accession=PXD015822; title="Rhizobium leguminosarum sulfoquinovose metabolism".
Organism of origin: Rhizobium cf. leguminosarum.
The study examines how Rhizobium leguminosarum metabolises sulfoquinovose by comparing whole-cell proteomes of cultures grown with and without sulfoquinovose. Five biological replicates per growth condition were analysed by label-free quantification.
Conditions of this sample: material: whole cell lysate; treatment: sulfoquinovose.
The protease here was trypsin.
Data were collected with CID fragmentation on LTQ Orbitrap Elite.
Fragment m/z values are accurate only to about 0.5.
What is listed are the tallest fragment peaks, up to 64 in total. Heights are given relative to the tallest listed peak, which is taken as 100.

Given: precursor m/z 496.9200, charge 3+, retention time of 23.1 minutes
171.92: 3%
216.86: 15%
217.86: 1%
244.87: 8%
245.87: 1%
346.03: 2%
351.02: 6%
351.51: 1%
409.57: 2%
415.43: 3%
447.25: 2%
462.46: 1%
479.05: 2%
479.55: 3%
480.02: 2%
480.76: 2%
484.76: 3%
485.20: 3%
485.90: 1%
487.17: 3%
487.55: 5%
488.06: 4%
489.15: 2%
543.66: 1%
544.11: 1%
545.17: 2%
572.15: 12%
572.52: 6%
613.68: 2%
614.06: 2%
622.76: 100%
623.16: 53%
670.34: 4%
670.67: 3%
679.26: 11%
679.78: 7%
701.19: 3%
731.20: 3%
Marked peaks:
216.86 y4^2+ or a2
346.03 b3
351.02 y7^2+
479.55 y9^2+
572.15 y11^2+
622.76 y12^2+
679.26 y13^2+
701.19 y7
Proposed sequence: MITGQEKPDGGSIR - leaning, 65%; MITGQEKPDAGSVR - doubtful, 35%
Measured neutral mass: 1487.738 Da